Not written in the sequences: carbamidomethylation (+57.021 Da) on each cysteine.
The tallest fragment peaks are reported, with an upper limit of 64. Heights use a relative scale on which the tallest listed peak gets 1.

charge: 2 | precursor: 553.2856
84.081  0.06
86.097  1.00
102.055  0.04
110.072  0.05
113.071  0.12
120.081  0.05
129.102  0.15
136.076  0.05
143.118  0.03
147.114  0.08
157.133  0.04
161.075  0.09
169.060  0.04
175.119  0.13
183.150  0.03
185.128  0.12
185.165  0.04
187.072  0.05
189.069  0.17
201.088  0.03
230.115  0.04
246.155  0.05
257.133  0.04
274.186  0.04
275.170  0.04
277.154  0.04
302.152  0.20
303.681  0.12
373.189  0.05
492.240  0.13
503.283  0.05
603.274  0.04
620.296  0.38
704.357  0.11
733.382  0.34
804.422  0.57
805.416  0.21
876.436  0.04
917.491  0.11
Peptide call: GMIAIQTSER
Conf.: 99%
Lower-ranked matches: nothing close
PTMs: none
Theoretical neutral mass: 1104.5597 Da
Order not fixed by the main ion series: G1-M2, T7-E9
What each peak is:
mz,ion
175.119,y1
492.240,y4
620.296,y5
733.382,y6
804.422,y7
189.069,b2
302.152,b3
373.189,b4
603.274,y5-17
161.075,a2
157.133,internal IA-28
185.128,internal IA
230.115,internal QT
86.097,imm L/I
102.055,imm E

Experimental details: The sample was sourced from Burkholderia sp. H5.7(2011). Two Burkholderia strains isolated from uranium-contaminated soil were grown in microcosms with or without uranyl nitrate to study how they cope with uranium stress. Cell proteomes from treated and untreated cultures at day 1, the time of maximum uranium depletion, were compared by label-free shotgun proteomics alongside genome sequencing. Recorded for this sample: strain: SRS-46; genome: SAMN08567954; material: cells; treatment: untreated (no uranium); dose: 0 µM uranium; time: 1 day; medium: 4 M medium with 0.04% yeast extract. The digest was prepared with trypsin. Instrument for these spectra: Q Exactive.